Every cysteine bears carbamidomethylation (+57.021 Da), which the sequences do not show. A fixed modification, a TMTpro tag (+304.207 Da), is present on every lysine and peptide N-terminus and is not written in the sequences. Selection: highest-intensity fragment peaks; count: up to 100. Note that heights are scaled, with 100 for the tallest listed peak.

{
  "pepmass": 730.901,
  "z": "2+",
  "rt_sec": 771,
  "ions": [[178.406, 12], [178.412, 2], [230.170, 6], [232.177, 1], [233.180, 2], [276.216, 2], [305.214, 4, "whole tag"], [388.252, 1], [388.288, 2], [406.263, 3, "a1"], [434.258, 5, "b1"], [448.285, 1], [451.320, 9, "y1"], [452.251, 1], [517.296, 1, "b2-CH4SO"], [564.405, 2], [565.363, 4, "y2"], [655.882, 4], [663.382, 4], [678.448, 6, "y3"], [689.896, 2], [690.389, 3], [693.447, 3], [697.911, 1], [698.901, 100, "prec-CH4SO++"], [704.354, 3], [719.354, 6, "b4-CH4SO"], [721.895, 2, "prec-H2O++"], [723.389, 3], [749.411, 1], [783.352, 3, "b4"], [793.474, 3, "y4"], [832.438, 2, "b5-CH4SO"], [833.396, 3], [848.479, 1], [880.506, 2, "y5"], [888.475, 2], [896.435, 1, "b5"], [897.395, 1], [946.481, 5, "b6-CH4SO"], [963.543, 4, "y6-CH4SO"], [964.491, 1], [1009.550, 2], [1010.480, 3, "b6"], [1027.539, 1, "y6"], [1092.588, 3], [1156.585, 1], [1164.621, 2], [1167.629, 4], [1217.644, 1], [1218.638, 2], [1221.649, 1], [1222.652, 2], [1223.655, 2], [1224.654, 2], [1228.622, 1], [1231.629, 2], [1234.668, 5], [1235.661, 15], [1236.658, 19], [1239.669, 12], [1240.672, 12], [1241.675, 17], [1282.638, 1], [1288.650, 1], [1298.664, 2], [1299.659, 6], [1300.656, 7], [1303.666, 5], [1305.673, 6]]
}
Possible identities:
- EM(ox)SDLNK [90%]
Modifications: oxidation on M2
Formula: C49[13C]14H107N11[15N]4O21S
Share of listed intensity explained: 45%
Backbone bonds with an ion: 6 of 6
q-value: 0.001
Protein's organism: Homo sapiens

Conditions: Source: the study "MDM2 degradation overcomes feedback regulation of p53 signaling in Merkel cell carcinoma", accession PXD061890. Biological source: Homo sapiens. Cleavage enzyme: trypsin. Instrument used: Orbitrap Fusion Lumos. Fragmentation used: HCD.